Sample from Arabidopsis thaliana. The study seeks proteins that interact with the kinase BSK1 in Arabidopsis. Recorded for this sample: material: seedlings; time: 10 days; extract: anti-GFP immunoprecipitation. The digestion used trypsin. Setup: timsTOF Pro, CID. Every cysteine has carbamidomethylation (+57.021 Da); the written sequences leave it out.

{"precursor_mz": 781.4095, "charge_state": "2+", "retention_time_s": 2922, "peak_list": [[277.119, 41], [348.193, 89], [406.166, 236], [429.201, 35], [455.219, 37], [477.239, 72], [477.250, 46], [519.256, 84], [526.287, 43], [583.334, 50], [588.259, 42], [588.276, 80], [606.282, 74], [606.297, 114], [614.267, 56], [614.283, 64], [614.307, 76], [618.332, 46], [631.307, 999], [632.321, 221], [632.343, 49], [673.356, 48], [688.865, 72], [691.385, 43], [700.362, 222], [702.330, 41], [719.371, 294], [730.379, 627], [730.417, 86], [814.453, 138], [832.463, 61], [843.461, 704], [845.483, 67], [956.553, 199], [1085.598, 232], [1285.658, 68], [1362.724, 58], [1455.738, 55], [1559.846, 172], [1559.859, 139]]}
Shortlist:
1. TVFEEIIVPCAQR [99%]
Chemical formula: C69H112N18O21S | Calculated monoisotopic mass: 1560.7970 Da | Precursor mass error: +4.8 ppm | Intensity explained: 66% | Cleavages seen: 6 of 12 | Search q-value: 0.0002 | Measured neutral mass: 1560.804 Da | Stretches of unproven order: T1-F3, P9-R13
Peak labels:
* 348.193 = b3
* 406.166 = int. FEE
* 477.239 = b4
* 519.256 = int. FEEI
* 588.259 = b5-H2O
* 606.282 = b5
* 614.267 = y5-NH3
* 631.307 = y5
* 719.371 = b6
* 730.379 = y6
* 814.453 = b7-H2O
* 832.463 = b7
* 843.461 = y7
* 956.553 = y8
* 1085.598 = y9